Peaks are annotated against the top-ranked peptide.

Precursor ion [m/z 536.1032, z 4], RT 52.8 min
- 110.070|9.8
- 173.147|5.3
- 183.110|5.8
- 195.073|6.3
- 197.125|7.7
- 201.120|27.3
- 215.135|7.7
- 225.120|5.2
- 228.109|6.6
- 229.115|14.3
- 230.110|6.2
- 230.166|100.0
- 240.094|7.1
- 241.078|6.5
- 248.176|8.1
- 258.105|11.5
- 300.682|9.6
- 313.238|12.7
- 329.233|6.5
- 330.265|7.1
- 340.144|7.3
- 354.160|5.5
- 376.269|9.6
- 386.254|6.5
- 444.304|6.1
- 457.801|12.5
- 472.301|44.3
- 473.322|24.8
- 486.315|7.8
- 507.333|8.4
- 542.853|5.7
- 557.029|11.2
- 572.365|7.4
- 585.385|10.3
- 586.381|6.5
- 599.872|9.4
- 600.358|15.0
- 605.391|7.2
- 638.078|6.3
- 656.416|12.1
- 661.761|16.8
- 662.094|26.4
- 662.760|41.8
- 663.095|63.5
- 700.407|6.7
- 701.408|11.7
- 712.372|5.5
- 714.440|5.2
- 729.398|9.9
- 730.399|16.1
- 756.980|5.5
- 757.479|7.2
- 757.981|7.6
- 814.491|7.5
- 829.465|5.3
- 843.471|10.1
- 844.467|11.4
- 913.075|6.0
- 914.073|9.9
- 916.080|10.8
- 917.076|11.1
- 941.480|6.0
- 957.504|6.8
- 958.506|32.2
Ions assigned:
- y1+ +K[+229.1629], 376.269
- y2+ +P, 473.322
- b1+ +[+229.1629]-V, 329.233
- b4++ +VK[+229.1629]E, 457.801
- b5++ +V, 507.333
- b6++ +A, 542.853
- b7++ +N, 599.872
- b8++ +L, 656.416
- b9+++ +K[+229.1629], 557.029
- cleaved tag, 230.166
Match: [+229.1629]-VVK[+229.1629]EVANLK[+229.1629]PK[+229.1629]
Chance of being right: 0.90
Modified residues: a TMT 6/10/11-plex tag on the N-terminus, a TMT 6/10/11-plex tag on K3, a TMT 6/10/11-plex tag on K9 and a TMT 6/10/11-plex tag on K11 | Molecular formula: C88[13C]16H181N19[15N]4O23 | Calculated mass: 2140.4119 Da | Mass error: -13.1 ppm | Share of listed intensity explained: 24% | Residues the ladder does not order: V2-E4

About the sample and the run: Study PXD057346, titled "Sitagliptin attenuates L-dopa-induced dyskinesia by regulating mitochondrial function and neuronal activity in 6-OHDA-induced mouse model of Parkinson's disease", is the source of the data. The sample derives from Mus musculus. Experimental condition: run type: fraction series; material: striatum; mixed conditions: vehicle + L-dopa and sitagliptin + L-dopa; fraction: fraction 09. Peptides were produced with trypsin as the protease. Spectra were acquired by HCD fragmentation; the instrument was Orbitrap Exploris 240.